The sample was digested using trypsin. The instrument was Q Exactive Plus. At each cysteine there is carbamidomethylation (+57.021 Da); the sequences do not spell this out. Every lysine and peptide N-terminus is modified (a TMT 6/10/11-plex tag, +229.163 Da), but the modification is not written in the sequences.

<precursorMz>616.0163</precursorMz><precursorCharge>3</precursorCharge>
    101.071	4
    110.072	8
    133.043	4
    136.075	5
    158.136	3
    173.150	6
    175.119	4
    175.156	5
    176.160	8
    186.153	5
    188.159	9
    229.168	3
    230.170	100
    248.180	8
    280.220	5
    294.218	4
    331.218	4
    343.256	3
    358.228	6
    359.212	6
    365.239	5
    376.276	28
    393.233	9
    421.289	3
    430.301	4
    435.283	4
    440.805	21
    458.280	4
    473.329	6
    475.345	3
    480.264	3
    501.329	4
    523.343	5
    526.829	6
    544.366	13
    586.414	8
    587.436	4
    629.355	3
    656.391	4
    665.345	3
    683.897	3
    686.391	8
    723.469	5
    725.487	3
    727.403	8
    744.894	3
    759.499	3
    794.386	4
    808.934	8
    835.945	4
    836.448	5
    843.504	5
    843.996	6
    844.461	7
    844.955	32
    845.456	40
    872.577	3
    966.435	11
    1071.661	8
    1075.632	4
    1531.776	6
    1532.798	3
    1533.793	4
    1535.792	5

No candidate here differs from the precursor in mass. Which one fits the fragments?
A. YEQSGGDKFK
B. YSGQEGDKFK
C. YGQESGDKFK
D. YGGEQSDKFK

Best fit: B
The b and y ion matches total 8 for A, 10 for B, 8 for C and 6 for D.

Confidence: 99%
Peak assignments: immonium Q = 101.071, immonium Y = 136.075, tag ion = 230.170, a(1) = 365.239, y(1) = 376.276, b(1) = 393.233, y(3)²⁺ = 440.805, b(2) = 480.264, y(2) = 523.343, y(5)²⁺ = 526.829, b(4) = 665.345, y(9)²⁺ = 727.403, b(5) = 794.386, b(7) = 966.435